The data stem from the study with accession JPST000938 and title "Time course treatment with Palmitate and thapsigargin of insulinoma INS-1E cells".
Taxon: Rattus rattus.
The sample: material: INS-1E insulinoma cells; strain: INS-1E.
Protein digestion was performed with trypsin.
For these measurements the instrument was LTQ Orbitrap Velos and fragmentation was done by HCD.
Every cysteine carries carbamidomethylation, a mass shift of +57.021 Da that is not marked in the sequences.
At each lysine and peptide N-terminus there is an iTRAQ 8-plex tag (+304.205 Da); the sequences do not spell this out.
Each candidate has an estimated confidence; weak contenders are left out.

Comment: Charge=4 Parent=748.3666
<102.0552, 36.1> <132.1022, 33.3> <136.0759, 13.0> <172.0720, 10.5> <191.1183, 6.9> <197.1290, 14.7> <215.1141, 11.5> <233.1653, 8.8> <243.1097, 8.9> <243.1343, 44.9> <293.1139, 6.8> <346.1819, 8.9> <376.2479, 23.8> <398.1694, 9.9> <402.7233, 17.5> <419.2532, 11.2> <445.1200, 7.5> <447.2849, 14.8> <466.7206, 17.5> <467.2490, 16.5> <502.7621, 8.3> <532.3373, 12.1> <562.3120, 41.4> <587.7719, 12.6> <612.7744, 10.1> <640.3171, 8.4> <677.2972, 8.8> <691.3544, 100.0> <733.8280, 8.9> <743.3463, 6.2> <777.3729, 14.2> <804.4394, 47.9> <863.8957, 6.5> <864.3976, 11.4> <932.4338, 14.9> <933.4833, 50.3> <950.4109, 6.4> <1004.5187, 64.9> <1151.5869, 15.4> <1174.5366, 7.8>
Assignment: AADELEAFLGGGAPGSRHPAGGDYEEL [high]
Mods: only the fixed ones; Molecular formula: C123[13C]7H196N35[15N]O45; Mass error: +0.4 ppm; Backbone bonds with an ion: 11 of 26; Measured neutral mass: 2989.437 Da
Matched peaks:
<102.0552, 36.1> [immonium E] <132.1022, 33.3> [y1] <136.0759, 13.0> [immonium Y] <172.0720, 10.5> [int(GGG)] <191.1183, 6.9> [none] <197.1290, 14.7> [none] <215.1141, 11.5> [none] <233.1653, 8.8> [none] <243.1097, 8.9> [int(GGGA)] <243.1343, 44.9> [y2-H2O] <293.1139, 6.8> [int(YE)] <346.1819, 8.9> [none] <376.2479, 23.8> [b1] <398.1694, 9.9> [int(PAGGD)] <402.7233, 17.5> [none] <419.2532, 11.2> [none] <445.1200, 7.5> [none] <447.2849, 14.8> [b2] <466.7206, 17.5> [none] <467.2490, 16.5> [none] <502.7621, 8.3> [none] <532.3373, 12.1> [none] <562.3120, 41.4> [b3] <587.7719, 12.6> [none] <612.7744, 10.1> [none] <640.3171, 8.4> [none] <677.2972, 8.8> [none] <691.3544, 100.0> [b4] <733.8280, 8.9> [y14-H2O(2+)] <743.3463, 6.2> [none] <777.3729, 14.2> [none] <804.4394, 47.9> [b5] <863.8957, 6.5> [y18(2+)] <864.3976, 11.4> [y18(2+) 13C] <932.4338, 14.9> [none] <933.4833, 50.3> [b6] <950.4109, 6.4> [y9] <1004.5187, 64.9> [b7] <1151.5869, 15.4> [b8] <1174.5366, 7.8> [none]